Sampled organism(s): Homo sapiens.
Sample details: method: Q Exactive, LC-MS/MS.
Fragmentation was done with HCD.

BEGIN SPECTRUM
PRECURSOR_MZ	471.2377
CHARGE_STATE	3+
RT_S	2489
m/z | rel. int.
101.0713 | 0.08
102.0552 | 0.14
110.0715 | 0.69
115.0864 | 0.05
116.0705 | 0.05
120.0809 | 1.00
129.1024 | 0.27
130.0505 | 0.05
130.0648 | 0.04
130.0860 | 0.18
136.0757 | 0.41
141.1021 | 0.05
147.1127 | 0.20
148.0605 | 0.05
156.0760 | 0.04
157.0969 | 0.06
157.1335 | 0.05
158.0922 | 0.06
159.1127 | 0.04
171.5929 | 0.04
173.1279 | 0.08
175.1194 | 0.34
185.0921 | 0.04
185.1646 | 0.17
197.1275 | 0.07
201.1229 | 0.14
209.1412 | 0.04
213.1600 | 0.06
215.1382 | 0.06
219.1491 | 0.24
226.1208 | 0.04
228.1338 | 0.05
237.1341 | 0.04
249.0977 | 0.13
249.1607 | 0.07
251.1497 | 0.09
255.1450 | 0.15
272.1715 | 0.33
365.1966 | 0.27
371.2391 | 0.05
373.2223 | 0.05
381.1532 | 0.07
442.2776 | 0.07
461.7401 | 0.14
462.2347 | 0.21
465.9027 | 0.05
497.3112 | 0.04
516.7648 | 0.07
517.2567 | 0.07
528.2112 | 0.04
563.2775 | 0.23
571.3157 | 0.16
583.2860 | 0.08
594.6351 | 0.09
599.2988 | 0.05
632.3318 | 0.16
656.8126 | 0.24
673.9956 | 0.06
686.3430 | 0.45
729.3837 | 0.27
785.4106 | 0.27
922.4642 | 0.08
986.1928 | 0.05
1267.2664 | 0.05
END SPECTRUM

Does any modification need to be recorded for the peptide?
The answer is no.

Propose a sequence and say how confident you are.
{"VFDQHVDEAVPR": "99%"}

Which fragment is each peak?
175.1194 -> y1; 272.1715 -> y2; 371.2391 -> y3; 442.2776 -> y4; 571.3157 -> y5; 686.3430 -> y6; 785.4106 -> y7; 922.4642 -> y8; 461.7401 -> y8 2+; 583.2860 -> y10 2+; 656.8126 -> y11 2+; 158.0922 -> y1-NH3; 255.1450 -> y2-NH3; 516.7648 -> y9-H2O 2+; 517.2567 -> y9-NH3 2+; 219.1491 -> a2; 197.1275 -> internal VP; 209.1412 -> internal HV-CO; 237.1341 -> internal HV; 381.1532 -> internal DQH; 101.0713 -> immonium Q; 102.0552 -> immonium E; 110.0715 -> immonium H; 120.0809 -> immonium F

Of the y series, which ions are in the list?
y1, y2, y3, y4, y5, y6, y7, y8, y10 and y11.

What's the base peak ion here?
Ion: immonium F. m/z: 120.0809. Corresponds to the immonium ion of phenylalanine.